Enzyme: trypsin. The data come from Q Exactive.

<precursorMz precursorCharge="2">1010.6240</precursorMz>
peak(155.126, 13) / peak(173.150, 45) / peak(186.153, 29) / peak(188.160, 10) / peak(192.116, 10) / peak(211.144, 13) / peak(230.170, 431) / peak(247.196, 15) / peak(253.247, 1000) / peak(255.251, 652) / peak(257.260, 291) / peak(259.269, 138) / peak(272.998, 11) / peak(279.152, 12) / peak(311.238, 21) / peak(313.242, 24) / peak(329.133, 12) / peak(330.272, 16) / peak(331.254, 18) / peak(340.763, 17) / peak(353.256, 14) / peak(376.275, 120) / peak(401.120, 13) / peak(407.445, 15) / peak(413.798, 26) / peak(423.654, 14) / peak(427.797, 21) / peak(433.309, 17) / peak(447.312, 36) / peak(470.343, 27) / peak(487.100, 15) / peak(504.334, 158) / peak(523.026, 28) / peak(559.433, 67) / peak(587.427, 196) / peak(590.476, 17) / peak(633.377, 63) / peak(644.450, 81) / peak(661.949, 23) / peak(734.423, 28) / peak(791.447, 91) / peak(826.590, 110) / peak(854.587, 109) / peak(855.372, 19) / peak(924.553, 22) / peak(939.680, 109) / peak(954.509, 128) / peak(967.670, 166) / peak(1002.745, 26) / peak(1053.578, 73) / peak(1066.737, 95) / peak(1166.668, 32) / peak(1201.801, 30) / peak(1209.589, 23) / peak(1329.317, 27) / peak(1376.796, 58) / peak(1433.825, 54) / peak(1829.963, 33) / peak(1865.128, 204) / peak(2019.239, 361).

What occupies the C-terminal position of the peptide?
Residue: lysine (K).

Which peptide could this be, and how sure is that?
[+229.1629]-K[+229.1629]GPLIVYGTEGAK[+229.1629], 99%

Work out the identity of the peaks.
230.170 -> intact tag | 587.427 -> b1 | 967.670 -> b5 | 504.334 -> y3 | 954.509 -> y7 | 376.275 -> y1 | 826.590 -> a4 | 854.587 -> b4 | 939.680 -> a5 | 1066.737 -> b6 | 791.447 -> y6 | 644.450 -> b2 | 1053.578 -> y8 | 559.433 -> a1 | 633.377 -> y4 | 1376.796 -> y11 | 1433.825 -> y12 | 447.312 -> y2 | 1166.668 -> y9 | 734.423 -> y5